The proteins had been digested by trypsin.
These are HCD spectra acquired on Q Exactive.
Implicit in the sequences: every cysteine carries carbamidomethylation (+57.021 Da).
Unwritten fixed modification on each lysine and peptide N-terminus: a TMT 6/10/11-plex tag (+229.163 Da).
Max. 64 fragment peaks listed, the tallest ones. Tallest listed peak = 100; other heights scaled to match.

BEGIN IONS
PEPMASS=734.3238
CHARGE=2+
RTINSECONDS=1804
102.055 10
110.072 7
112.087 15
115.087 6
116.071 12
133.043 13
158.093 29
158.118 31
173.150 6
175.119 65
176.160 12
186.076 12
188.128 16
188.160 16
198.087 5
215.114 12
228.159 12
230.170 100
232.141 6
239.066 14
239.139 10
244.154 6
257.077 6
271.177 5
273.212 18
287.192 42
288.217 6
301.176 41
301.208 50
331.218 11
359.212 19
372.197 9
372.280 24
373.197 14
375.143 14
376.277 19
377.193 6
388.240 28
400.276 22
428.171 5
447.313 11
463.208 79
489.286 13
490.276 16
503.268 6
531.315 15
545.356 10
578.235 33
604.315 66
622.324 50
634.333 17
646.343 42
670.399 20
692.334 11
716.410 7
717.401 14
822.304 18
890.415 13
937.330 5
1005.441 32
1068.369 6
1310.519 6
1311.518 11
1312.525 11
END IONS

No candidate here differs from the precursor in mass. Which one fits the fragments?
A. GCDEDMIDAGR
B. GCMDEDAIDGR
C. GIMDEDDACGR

Choose C, GIMDEDDACGR. In terms of matched b and y ions, the counts are 3 for A, 3 for B and 13 for C.

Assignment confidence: very high
Annotation: {"102.06": "imm E", "112.09": "imm R-17", "133.04": "imm C(cam)", "158.09": "y1-17", "175.12": "y1", "215.11": "y2-17", "230.17": "intact tag", "232.14": "y2", "287.19": "b1", "372.28": "a2", "375.14": "y3-17", "400.28": "b2", "463.21": "y4", "531.32": "b3", "578.24": "y5", "646.34": "b4", "822.30": "y7", "890.42": "b6", "937.33": "y8", "1005.44": "b7", "1068.37": "y9"}